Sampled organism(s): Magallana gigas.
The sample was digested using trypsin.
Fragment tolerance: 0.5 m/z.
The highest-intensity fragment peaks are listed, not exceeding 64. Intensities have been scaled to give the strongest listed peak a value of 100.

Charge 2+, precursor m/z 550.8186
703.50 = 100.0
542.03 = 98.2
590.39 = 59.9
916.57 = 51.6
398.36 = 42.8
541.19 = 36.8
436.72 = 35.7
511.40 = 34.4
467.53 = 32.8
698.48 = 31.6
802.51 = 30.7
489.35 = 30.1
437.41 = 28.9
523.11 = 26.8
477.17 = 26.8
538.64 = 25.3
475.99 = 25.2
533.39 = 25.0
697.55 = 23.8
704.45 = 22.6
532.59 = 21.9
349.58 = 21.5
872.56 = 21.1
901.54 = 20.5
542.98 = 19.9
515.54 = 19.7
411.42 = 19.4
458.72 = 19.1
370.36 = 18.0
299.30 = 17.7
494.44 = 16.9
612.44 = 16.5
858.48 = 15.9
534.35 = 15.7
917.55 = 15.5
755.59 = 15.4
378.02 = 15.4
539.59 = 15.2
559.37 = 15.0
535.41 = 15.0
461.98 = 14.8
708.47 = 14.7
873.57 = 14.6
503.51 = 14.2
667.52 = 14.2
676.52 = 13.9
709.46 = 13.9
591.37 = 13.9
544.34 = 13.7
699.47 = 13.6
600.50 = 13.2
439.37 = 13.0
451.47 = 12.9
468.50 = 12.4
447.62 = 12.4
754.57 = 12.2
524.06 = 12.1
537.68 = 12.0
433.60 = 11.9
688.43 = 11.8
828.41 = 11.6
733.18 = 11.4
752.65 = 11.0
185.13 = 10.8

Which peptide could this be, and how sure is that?
AINVLTDINK
Reliability: near certain, 99%

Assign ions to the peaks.
y4	489.35
y5 +T	590.39
y6 +L	703.50
y7 +V	802.51
y8 +N	916.57
y9++ +I	515.54
b2 +AI	185.13
b3 +N	299.30
b4 +V	398.36
b5 +L	511.40
b6 +T	612.44
a4	370.36
parent-H2O++	542.03
y5 isotope	591.37
y6 isotope	704.45
y8 isotope	917.55